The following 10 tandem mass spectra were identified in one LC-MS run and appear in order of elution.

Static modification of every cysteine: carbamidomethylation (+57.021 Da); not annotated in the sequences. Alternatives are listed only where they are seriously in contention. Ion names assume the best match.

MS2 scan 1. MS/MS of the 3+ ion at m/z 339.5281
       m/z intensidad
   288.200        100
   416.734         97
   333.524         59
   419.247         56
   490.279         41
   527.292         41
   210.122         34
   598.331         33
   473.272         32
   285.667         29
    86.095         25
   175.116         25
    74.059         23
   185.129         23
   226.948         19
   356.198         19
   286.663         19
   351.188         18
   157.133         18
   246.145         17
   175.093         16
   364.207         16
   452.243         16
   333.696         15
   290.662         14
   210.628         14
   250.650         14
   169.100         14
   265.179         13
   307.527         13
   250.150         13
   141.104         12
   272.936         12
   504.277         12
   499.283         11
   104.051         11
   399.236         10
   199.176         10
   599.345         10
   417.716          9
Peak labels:
ion	m/z
y(2)	288.200
prec-H2O³⁺	333.524
y(3)	419.247
y(4)	490.279
b(5)	527.292
y(3)²⁺	210.122
b(6)	598.331
imm(L/I)	86.095
y(1)	175.116
y(8)²⁺	452.243
b(6)-H2O²⁺	290.662
imm(M)	104.051
b(3)	399.236
Proposed peptide: IREGAAMIR
ID confidence: 0.99
Mods: none
Matched intensity: 47%
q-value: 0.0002
Stretches of unproven order: R2-E3, G4-A5

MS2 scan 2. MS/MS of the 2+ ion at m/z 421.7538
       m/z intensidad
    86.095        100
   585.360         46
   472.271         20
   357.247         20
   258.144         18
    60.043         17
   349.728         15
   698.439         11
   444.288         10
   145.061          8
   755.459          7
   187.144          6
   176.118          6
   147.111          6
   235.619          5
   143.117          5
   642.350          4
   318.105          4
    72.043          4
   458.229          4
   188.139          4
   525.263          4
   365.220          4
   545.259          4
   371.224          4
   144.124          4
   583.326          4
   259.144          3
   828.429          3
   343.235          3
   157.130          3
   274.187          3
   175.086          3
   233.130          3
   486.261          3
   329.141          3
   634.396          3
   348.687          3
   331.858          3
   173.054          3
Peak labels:
ion	m/z
imm(L/I)	86.095
y(5)	585.360
y(4)	472.271
y(3)	357.247
b(3)	258.144
a(1)	60.043
y(6)²⁺	349.728
y(6)	698.439
b(2)	145.061
y(7)	755.459
y(1)	147.111
b(4)	371.224
b(5)	486.261
Proposed peptide: SGIIDPLK
ID confidence: 0.99
Mods: none
Matched intensity: 71%
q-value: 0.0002
Stretches of unproven order: P6-L7

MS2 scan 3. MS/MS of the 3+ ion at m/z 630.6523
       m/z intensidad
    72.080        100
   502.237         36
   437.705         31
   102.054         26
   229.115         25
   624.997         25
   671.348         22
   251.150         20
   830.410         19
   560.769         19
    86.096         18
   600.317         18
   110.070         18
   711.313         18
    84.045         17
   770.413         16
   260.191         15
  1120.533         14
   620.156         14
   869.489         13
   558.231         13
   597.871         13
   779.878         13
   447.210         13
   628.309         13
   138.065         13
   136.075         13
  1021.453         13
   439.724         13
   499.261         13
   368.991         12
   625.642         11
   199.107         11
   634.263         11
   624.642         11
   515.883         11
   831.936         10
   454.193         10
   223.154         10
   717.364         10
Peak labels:
ion	m/z
imm(V)	72.080
b(8)-H2O²⁺	502.237
b(7)-H2O²⁺	437.705
imm(E)	102.054
y(7)	671.348
b(2)	251.150
b(9)²⁺	560.769
imm(L/I)	86.096
y(6)	600.317
imm(H)	110.070
imm(E-H2O)	84.045
y(8)	770.413
b(9)	1120.533
y(9)	869.489
b(5)	628.309
imm(Y)	136.075
b(8)	1021.453
y(5)	499.261
prec-H2O³⁺	624.642
a(2)	223.154
Proposed peptide: HIETFYTEVVATHGSAK
ID confidence: 0.90
Mods: none
Matched intensity: 61%
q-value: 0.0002
Stretches of unproven order: H1-I2, E3-F5, Y6-E8, H13-K17

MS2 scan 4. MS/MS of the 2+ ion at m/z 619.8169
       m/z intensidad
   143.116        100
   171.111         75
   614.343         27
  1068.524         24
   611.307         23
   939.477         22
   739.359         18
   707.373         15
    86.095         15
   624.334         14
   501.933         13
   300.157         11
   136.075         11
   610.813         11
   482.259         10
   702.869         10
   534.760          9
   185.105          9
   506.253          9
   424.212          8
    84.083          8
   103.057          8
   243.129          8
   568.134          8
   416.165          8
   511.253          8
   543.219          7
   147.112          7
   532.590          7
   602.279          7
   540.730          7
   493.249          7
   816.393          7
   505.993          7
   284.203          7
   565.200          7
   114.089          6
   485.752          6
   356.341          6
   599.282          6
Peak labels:
ion	m/z
a(2)	143.116
b(2)	171.111
y(9)	1068.524
prec-NH3²⁺	611.307
y(8)	939.477
y(6)	739.359
imm(L/I)	86.095
y(5)	624.334
b(3)	300.157
imm(Y)	136.075
prec-H2O²⁺	610.813
b(5)-H2O	482.259
y(9)²⁺	534.760
y(3)	424.212
y(4)	511.253
y(1)	147.112
y(4)-H2O	493.249
Proposed peptide: GIESLDLSYNK
ID confidence: 0.99
Mods: none
Matched intensity: 65%
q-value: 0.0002
Stretches of unproven order: G1-I2, S4-L5, Y9-N10

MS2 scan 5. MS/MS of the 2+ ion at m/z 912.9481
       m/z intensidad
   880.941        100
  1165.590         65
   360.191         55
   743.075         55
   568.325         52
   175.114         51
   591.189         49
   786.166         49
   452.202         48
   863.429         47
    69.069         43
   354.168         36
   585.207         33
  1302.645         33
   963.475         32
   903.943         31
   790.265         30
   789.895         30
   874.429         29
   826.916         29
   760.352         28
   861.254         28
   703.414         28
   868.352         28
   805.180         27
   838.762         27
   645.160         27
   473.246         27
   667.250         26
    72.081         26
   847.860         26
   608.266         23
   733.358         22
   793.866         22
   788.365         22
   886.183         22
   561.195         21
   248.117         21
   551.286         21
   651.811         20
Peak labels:
ion	m/z
y(11)	1165.590
b(3)	360.191
y(15)²⁺	863.429
y(12)	1302.645
y(9)-NH3	963.475
prec-H2O²⁺	903.943
y(14)²⁺	789.895
b(14)-H2O²⁺	760.352
imm(V)	72.081
y(13)²⁺	733.358
b(6)	788.365
y(12)²⁺	651.811
Proposed peptide: VM[Oxidation]LYHQGCFAGGTVLR
ID confidence: 0.90
Mods: oxidation on M2
Matched intensity: 30%
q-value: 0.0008
Stretches of unproven order: G7-R16

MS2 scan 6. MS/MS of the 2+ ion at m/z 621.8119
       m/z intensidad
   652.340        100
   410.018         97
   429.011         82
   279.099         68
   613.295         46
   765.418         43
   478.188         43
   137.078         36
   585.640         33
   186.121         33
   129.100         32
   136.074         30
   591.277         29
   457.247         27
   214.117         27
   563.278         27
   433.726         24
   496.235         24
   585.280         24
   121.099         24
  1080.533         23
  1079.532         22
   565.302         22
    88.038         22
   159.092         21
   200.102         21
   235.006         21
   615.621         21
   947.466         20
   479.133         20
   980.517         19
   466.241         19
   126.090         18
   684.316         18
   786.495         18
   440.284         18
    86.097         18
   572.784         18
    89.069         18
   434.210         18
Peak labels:
ion	m/z
y(6)	652.340
b(2)	279.099
prec-NH3²⁺	613.295
y(7)	765.418
b(4)	478.188
imm(Y)	136.074
b(5)	591.277
a(5)	563.278
y(10) 13C	1080.533
y(10)	1079.532
y(5)	565.302
imm(D)	88.038
y(4)	466.241
imm(L/I)	86.097
Proposed peptide: YDAQISVFGSR
ID confidence: 0.99
Mods: none
Matched intensity: 41%
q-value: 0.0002
Stretches of unproven order: A3-Q4, F8-R11

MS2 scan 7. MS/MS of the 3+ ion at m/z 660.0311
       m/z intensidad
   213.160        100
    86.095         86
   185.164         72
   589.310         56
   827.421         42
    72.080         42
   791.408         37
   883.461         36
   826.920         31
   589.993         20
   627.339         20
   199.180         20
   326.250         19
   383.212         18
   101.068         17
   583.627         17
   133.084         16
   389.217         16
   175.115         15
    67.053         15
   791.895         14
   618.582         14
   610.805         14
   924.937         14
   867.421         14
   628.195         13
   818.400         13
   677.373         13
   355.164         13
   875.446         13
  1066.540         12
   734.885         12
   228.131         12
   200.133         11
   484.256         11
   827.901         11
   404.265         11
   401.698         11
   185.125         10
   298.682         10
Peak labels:
ion	m/z
b(2)	213.160
imm(L/I)	86.095
a(2)	185.164
y(16)³⁺	589.310
y(15)²⁺ 13C	827.421
imm(V)	72.080
y(14)²⁺	791.408
y(16)²⁺	883.461
y(15)²⁺	826.920
b(3)	326.250
y(3)	383.212
y(15)-NH3²⁺	818.400
y(12)²⁺	677.373
y(8)²⁺	484.256
Proposed peptide: VLIANNTSVVQDEVLAHR
ID confidence: 0.90
Mods: none
Matched intensity: 61%
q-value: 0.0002
Stretches of unproven order: V1-L2, T7-V10, Q11-L15, A16-R18

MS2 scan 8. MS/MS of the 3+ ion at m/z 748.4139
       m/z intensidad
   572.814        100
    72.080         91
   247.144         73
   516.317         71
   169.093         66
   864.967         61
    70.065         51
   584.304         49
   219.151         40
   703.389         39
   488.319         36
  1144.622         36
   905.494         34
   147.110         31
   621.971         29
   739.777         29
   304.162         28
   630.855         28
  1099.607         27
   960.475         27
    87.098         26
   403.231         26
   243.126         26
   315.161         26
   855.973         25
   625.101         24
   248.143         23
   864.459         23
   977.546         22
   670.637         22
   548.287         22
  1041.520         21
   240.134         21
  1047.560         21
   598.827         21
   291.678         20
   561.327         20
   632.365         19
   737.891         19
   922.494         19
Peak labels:
ion	m/z
y(12)²⁺	572.814
imm(V)	72.080
b(2)	247.144
b(5)	516.317
imm(P)	70.065
a(2)	219.151
y(7)	703.389
a(5)	488.319
y(12)	1144.622
y(9)	905.494
y(1)	147.110
b(12)	1099.607
b(4)	403.231
y(19)²⁺	864.459
int APA	240.134
y(11)	1047.560
y(5)	561.327
y(6)	632.365
Proposed peptide: VFVGLPTTGGVAPAATTAATELAK
ID confidence: 0.90
Mods: none
Matched intensity: 55%
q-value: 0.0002
Stretches of unproven order: V1-F2, V3-G4, P6-A12, T20-A23

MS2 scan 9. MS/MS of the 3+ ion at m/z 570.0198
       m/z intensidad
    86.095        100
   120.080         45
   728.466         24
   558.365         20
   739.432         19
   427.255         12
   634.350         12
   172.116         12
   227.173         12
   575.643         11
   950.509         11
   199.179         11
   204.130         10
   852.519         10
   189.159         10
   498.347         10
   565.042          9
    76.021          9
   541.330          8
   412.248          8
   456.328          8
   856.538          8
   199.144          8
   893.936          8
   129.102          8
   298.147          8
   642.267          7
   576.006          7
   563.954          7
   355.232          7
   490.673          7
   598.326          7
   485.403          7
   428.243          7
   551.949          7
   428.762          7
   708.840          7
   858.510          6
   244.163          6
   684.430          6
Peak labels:
ion	m/z
imm(L/I)	86.095
y(8)	728.466
y(6)	558.365
b(8)	739.432
b(2)	227.173
a(2)	199.179
y(2)	204.130
b(9)	852.519
y(6)-NH3	541.330
y(9)	856.538
y(1)-H2O	129.102
int IGIA	355.232
y(9)²⁺	428.762
Proposed peptide: ILGLGDLGIQGIGIAIGK
ID confidence: 0.90
Mods: none
Matched intensity: 48%
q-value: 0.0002
Stretches of unproven order: G3-G8, G11-I12, G13-I16, G17-K18

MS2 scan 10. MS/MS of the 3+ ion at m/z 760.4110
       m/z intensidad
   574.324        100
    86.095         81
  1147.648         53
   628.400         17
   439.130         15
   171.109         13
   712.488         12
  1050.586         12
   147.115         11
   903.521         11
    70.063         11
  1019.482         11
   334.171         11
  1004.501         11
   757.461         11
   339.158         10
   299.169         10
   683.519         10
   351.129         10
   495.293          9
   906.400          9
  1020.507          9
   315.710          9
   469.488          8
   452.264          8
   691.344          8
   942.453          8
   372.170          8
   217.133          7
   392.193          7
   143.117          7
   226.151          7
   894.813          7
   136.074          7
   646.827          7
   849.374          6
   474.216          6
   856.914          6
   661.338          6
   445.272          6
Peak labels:
ion	m/z
y(10)²⁺	574.324
imm(L/I)	86.095
y(10)	1147.648
y(6)	628.400
b(2)	171.109
y(9)	1050.586
y(1)	147.115
y(8)	903.521
imm(P)	70.063
b(8)	1019.482
b(3)	334.171
int QAV	299.169
b(7)	906.400
y(8)²⁺	452.264
int PFF	392.193
a(2)	143.117
imm(Y)	136.074
Proposed peptide: GIYWQEELIPFFQAVTLPK
ID confidence: 0.90
Mods: none
Matched intensity: 66%
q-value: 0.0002
Stretches of unproven order: G1-I2, W4-E7, F12-Q13, A14-P18

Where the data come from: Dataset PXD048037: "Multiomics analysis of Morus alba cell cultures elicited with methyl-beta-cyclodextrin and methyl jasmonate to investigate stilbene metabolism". Source organism: Morus alba. Sample conditions: material: suspension culture cells; extract: total protein, phenol extraction, tryptic digest. Enzyme used for proteolysis: trypsin. Acquisition details: instrument 6550 iFunnel Q-TOF LC/MS, fragmentation CID.